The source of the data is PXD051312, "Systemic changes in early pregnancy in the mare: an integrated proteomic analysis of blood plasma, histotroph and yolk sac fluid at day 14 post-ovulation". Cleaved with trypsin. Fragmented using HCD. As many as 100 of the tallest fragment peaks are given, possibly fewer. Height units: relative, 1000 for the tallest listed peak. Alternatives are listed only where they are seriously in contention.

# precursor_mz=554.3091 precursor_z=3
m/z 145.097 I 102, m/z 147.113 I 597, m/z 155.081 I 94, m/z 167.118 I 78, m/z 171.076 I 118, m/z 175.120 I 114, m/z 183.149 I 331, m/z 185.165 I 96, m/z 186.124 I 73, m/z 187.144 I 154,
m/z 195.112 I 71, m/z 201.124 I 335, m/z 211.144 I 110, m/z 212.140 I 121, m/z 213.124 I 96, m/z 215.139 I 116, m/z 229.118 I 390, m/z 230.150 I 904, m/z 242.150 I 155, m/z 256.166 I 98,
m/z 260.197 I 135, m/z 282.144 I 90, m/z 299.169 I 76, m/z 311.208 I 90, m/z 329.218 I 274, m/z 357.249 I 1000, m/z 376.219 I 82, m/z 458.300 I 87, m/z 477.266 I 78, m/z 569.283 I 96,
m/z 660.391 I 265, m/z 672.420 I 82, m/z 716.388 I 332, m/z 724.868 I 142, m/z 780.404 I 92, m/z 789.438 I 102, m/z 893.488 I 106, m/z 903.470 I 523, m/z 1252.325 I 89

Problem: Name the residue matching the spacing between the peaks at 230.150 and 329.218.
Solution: The gap amounts to 99.068; the matching residue is valine (V) at residue mass 99.068.

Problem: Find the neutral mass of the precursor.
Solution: 1659.905 Da, from (m/z − 1.00728) × 3.

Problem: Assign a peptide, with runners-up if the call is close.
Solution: TKVEATKNETTTPLK [99%]

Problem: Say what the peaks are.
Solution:
357.249: y(3)
230.150: b(2)
147.113: y(1)
903.470: y(8)
229.118: int(VE)
201.124: int(VE-CO)
716.388: y(13)^2+
183.149: int(PL-CO)
329.218: b(3)
660.391: y(6)
260.197: y(2)
212.140: b(2)-H2O
211.144: int(PL)
789.438: y(7)
213.124: b(2)-NH3
311.208: b(3)-H2O
458.300: y(4)

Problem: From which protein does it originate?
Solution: Bifunctional glutamate/proline--tRNA ligase (EPRS1, A0A3Q2LSB2), residues 726 to 740 (not unique: other genes encoding it, 1).

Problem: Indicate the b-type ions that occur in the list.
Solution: b2 and b3.

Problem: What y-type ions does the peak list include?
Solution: y1, y2, y3, y4, y6, y7, y8 and y13.